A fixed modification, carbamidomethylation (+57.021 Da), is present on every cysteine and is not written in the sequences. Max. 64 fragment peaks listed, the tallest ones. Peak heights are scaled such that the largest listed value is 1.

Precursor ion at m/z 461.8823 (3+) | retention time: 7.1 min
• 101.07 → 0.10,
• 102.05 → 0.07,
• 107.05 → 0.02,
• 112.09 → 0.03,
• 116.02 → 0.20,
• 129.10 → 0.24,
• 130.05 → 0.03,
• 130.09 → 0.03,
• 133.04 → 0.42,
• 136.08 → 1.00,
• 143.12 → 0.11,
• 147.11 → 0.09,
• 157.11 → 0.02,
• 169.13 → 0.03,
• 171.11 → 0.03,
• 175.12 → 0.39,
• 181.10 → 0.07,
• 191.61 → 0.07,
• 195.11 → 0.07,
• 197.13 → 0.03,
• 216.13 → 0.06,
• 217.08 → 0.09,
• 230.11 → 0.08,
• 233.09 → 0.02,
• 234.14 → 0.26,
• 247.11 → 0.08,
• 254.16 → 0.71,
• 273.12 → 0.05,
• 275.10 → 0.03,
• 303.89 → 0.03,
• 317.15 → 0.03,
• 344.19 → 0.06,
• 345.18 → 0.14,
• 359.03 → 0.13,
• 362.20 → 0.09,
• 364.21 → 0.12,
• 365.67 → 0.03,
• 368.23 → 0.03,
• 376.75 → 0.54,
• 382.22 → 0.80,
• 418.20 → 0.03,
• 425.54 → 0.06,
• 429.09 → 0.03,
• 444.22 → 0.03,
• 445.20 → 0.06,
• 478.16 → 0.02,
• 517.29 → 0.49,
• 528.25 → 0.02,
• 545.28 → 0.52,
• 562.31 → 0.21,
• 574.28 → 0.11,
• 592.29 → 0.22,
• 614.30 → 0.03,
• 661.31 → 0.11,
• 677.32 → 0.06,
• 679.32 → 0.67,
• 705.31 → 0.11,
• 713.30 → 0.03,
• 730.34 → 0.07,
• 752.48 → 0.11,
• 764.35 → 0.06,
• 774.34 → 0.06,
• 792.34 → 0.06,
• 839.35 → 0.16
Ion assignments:
101.07: immonium Q
102.05: immonium E
112.09: immonium R-NH3
129.10: y1-H2O
130.09: y1-NH3
133.04: immonium C(cam)
136.08: immonium Y
147.11: y1
191.61: b3^2+
216.13: y2-H2O
217.08: int(SE)
230.11: int(TQ)
234.14: y2
254.16: b2
317.15: int(TQS)
344.19: y3-H2O
345.18: y3-NH3
362.20: y3
364.21: b3-H2O
382.22: b3
478.16: int(CSET)
517.29: a4
528.25: b4-NH3
545.28: b4
574.28: y5-H2O
592.29: y5
661.31: y6-H2O
677.32: a5
679.32: y6
705.31: b5
764.35: a6
774.34: b6-H2O
792.34: b6
839.35: y7
Putative peptide: RPQYCSETQSK (confident)
Modifications: only the fixed ones
Calculated mass: 1382.6249 Da
Error: +0.1 ppm
Bonds covered: 8 of 10
Protein match: Myopalladin (MYPN, Q86TC9)
Species: Homo sapiens
Order taken from the database: R1-P2, E7-T8

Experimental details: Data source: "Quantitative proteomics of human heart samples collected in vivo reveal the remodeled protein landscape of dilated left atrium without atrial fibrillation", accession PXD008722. Taxonomy: Homo sapiens. Sample conditions: material: right atrium biopsy; clinical group: mitral valve regurgitation; fraction: 9. Enzyme used for proteolysis: trypsin. Tandem mass spectra were obtained on Q Exactive by means of HCD fragmentation.